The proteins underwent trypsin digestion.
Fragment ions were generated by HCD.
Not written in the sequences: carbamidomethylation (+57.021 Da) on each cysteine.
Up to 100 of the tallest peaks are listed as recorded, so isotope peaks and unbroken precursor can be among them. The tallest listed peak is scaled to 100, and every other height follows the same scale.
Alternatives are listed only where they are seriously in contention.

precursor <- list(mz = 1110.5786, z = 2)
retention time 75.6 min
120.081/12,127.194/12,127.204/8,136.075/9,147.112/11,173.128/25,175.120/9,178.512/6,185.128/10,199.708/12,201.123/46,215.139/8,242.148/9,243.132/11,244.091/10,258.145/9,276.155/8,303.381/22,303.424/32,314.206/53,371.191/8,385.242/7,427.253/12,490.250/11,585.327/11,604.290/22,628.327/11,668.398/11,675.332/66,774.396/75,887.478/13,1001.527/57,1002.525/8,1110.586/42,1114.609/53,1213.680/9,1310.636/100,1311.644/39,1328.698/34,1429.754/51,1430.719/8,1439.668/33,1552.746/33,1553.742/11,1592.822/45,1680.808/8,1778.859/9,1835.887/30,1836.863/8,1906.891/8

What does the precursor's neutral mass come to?
In daltons, 2219.143, from (m/z − 1.00728) × 2.

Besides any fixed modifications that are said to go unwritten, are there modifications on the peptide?
Negative.

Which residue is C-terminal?
Lysine, written K.

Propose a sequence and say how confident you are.
SLLAGGEYTDVLNIVANDVEK (99%)

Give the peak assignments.
imm. Y 136.075
y1+ 147.112
a2+ 173.128
internal LA 185.128
b2+ 201.123
internal LAG 242.148
internal GGE 244.091
y2-H2O+ 258.145
y2+ 276.155
b3+ 314.206
b4+ 385.242
y4+ 490.250
y5+ 604.290
b7+ 628.327
y6+ 675.332
y7+ 774.396
y8+ 887.478
y9+ 1001.527
y9+ iso1 1002.525
y10+ 1114.609
y11+ 1213.680
y12+ 1328.698
y13+ 1429.754
y14+ 1592.822
y16+ 1778.859
y17+ 1835.887

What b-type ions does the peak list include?
b2, b3, b4 and b7.

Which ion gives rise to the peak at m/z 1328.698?
m/z 1328.698 = y12+; the last 12 residues (DVLNIVANDVEK), charge 1+.

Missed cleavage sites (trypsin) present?
No.